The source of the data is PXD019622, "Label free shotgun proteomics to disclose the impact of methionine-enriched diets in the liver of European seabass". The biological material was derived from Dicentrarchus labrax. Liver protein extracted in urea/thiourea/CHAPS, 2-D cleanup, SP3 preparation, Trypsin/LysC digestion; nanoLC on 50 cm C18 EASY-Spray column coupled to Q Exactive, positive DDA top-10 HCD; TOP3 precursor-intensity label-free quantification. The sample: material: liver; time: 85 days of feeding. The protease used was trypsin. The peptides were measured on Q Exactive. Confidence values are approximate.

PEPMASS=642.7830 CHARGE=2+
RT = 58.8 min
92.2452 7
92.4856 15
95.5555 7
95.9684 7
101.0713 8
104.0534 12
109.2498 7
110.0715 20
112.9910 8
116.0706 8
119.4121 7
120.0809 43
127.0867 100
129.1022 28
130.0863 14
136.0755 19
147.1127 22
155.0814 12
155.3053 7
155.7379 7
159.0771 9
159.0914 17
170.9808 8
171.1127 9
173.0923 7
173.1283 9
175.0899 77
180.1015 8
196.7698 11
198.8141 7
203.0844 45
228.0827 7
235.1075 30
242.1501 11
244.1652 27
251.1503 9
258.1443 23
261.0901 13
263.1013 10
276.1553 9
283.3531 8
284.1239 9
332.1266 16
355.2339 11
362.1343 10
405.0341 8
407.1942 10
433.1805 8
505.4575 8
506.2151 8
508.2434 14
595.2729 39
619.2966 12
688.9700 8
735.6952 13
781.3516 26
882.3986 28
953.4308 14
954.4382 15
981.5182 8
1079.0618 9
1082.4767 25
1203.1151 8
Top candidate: AMEATWSTMEK
Posterior probability: 99%
Modified residues: none
Explained intensity: 44%
From protein: Upstream binding transcription factor (ubtf, A0A8P4KEN4)
Location: 517-527
Order not fixed by the main ion series: A1-M2
Peaks accounted for:
175.0899 a2
203.0844 b2
595.2729 y5
129.1022 y1-18
882.3986 y7
781.3516 y6
1082.4767 y9
258.1443 y2-18
147.1127 y1
159.0914 imm W
332.1266 b3
954.4382 y8 13C
130.0863 y1-17
953.4308 y8
508.2434 y4
104.0534 imm M
362.1343 int(TME)
407.1942 y3
276.1553 y2